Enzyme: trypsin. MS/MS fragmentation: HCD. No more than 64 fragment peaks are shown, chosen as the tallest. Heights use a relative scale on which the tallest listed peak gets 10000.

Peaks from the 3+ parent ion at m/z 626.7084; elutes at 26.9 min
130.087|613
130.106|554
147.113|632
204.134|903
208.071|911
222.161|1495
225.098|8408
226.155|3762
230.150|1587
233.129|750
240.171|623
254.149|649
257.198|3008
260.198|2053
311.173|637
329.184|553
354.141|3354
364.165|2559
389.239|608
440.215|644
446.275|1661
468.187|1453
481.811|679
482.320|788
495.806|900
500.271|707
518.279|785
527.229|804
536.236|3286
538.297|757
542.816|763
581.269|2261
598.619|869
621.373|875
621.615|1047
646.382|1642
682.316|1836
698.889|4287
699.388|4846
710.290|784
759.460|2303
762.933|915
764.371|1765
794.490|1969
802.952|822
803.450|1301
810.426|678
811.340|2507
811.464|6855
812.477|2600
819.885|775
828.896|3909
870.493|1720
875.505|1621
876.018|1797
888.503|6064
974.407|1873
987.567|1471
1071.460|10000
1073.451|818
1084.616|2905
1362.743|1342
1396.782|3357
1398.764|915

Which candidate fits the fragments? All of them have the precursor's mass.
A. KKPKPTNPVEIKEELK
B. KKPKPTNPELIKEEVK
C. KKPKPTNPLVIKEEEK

The answer is A.

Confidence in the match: 99%
Peak annotations: y14^2 at 811.464, y7 at 888.503, y12^2 13C at 699.388, y12^2 at 698.889, y12 at 1396.782, b2 at 257.198, y9 at 1084.616, y6 at 759.460, y2 at 260.198, b7 at 794.490, y7-H2O at 870.493, b8^2 at 446.275, y5 at 646.382, y15^2 at 875.505, y8 at 987.567, y14-NH3^2 13C at 803.450, y13^2 at 762.933, b9^2 at 495.806, y14-NH3^2 at 802.952, y4 at 518.279, y9^2 at 542.816, int. PKPTN at 538.297, y4-H2O at 500.271, int. NPVE at 440.215, int. NPV at 311.173, y1 at 147.113, b2-NH3 at 240.171, y1-NH3 at 130.087, y3 at 389.239
Looks chimeric with: SHEGGITKPYTC(cam)SVC(cam)GK (3+, m/z 627.63): y2 at 204.134, b2 at 225.098, b3 at 354.141, y3 at 364.165, b5 at 468.187, b6 at 581.269, b7 at 682.316, y7 at 811.340, y8 at 974.407, y9 at 1071.460